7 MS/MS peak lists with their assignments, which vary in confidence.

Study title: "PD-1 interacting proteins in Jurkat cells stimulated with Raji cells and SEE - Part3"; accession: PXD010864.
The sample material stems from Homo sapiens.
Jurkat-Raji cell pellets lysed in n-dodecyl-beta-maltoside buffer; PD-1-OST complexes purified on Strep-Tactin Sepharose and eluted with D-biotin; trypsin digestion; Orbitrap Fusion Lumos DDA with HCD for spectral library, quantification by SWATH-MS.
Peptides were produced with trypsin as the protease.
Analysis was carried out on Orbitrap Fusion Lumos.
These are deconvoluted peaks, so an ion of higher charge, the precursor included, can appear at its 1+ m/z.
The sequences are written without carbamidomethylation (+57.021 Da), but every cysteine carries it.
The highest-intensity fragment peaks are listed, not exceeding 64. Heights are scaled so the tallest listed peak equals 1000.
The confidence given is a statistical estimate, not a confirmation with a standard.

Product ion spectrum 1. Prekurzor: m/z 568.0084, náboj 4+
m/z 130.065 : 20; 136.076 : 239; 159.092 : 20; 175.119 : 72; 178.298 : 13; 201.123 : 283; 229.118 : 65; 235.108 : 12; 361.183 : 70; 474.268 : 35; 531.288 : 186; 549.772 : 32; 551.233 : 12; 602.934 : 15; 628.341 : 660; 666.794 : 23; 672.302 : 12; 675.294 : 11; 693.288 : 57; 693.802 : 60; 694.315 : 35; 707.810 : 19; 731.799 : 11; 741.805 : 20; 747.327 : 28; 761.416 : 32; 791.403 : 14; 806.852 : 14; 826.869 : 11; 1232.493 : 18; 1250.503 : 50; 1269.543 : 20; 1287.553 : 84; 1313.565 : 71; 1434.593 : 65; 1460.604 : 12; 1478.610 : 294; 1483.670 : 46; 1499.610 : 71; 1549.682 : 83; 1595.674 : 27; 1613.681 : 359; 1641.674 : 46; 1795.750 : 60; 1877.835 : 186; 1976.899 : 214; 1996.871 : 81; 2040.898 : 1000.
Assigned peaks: nothing assigned
Sequences that fit: no reliable match

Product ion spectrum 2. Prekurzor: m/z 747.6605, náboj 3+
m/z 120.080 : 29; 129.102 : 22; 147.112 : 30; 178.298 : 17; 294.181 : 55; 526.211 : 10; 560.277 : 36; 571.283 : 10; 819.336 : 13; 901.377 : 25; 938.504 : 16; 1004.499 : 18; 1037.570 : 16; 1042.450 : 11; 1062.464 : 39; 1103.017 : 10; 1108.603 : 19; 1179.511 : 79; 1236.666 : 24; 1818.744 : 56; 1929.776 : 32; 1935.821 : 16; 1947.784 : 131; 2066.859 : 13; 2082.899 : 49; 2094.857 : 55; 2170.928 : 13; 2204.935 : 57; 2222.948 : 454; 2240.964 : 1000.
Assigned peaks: nothing assigned
Sequences that fit: no confident match

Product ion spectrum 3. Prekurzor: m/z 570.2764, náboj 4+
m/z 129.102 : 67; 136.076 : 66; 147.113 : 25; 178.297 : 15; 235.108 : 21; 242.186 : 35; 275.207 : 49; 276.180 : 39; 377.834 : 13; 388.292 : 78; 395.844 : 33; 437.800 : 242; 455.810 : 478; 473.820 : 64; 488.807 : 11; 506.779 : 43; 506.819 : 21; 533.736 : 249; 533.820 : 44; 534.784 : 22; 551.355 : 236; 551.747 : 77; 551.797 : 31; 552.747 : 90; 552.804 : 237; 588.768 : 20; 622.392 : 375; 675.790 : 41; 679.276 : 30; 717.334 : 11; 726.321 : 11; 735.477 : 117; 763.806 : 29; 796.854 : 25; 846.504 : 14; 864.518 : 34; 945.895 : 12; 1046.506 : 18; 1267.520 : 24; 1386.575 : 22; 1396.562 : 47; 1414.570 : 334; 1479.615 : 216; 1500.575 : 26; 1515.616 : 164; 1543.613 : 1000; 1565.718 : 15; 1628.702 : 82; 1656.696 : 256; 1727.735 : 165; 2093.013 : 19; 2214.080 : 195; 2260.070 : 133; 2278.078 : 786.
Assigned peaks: 147.113: y1 +K | 275.207: y2 +K | 388.292: y3 +L | 551.355: y4 +Y | 276.180: y4²⁺ | 622.392: y5 +A | 735.477: y6 +L | 864.518: y7 +E | 1046.506: y17²⁺ | 1414.570: b12 | 1543.613: b13 +E | 1656.696: b14 +L | 1727.735: b15 +A | 129.102: y1-H2O | 846.504: y7-H2O | 1267.520: b11-H2O | 1396.562: b12-H2O | 1479.615: b13-CH4SO | 1386.575: a12 | 1515.616: a13 | 1628.702: a14 | 2278.078: prec | 235.108: int AY | 242.186: int LK | 136.076: immonium Y
Sequences that fit:
#1 ADLEM(+15.99)QIESLTEELAYLKK with a calcium ion in place of two protons (+37.947 Da) (unlocalised) (0.40)

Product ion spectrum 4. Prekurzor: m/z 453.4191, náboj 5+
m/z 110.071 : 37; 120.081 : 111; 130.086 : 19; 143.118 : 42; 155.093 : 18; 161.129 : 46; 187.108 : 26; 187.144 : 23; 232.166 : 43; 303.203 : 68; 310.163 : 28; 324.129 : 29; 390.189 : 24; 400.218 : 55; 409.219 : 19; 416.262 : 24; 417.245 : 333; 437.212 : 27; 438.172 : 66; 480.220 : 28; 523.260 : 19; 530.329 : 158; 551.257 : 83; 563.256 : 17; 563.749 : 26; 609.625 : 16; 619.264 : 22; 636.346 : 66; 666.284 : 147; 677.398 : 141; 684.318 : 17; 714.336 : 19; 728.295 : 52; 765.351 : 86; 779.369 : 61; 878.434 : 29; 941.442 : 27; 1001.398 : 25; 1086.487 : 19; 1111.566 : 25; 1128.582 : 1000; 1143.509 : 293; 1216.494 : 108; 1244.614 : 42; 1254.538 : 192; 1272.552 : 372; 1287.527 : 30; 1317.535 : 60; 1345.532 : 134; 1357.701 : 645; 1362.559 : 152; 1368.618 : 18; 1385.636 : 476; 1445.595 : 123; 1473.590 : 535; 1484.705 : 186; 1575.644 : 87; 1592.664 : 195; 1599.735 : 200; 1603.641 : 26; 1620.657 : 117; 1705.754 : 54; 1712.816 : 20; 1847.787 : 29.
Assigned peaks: nothing assigned
Sequences that fit: unknown

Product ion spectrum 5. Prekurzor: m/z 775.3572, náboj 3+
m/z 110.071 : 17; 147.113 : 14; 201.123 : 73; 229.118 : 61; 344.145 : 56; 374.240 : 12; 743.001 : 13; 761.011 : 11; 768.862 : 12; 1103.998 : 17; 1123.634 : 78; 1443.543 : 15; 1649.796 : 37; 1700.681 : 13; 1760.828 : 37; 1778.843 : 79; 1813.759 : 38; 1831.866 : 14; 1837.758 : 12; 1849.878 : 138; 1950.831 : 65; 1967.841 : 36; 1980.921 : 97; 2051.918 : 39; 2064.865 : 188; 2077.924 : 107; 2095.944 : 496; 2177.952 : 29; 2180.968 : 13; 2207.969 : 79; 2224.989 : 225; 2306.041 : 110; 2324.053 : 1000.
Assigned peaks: 147.113: y1 +K | 374.240: y3 +NL | 768.862: y13²⁺ | 1649.796: y14 +L | 1778.843: y15 +E | 1849.878: y16 +A | 1980.921: y17 +M | 2095.944: y18 +D | 2224.989: y19 +E | 229.118: b2 +VE | 344.145: b3 +D | 1443.543: b12 | 1700.681: b15 +ASV | 1813.759: b16 +L | 1950.831: b17 +H | 2064.865: b18 +N | 2177.952: b19 +L | 1760.828: y15-H2O | 1831.866: y16-H2O | 2077.924: y18-H2O | 2207.969: y19-NH3 | 1103.998: y19-H2O²⁺ | 201.123: a2 | 2324.053: prec | 110.071: immonium H
Sequences that fit:
#1 VEDMAELTCLNEASVLHNLK + a calcium ion in place of two protons (+37.947 Da) (site open) (0.90)

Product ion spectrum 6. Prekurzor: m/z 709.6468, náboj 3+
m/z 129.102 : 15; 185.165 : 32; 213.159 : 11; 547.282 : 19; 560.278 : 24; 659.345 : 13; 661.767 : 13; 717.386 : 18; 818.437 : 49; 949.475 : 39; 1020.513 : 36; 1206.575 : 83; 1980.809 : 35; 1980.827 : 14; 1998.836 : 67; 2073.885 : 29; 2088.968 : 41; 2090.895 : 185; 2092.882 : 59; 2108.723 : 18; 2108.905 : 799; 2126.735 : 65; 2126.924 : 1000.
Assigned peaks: 1998.836: y18 | 661.767: b11²⁺ | 1980.827: b18 | 129.102: y1-H2O | 659.345: y7-NH3 | 2126.924: prec
Sequences that fit:
#1 QAQQERDELADEIANSSGK + a calcium ion in place of two protons (+37.947 Da) (site open) (0.40)

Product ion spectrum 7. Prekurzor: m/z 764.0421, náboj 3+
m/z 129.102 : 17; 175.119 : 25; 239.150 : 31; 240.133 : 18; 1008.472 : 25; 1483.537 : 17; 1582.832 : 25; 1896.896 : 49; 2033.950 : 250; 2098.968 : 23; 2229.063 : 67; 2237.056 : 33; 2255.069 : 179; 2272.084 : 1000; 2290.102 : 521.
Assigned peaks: 175.119: y1 +R | 1896.896: y16 | 2033.950: y17 +H | 1008.472: y17-H2O²⁺ | 239.150: b2-H2O | 240.133: b2-NH3 | 2098.968: b18-NH3 | 2290.102: prec
Sequences that fit:
#1 QKHSQAVEELAEQLEQTKR, carrying a calcium ion in place of two protons (+37.947 Da) at an undetermined site (0.40)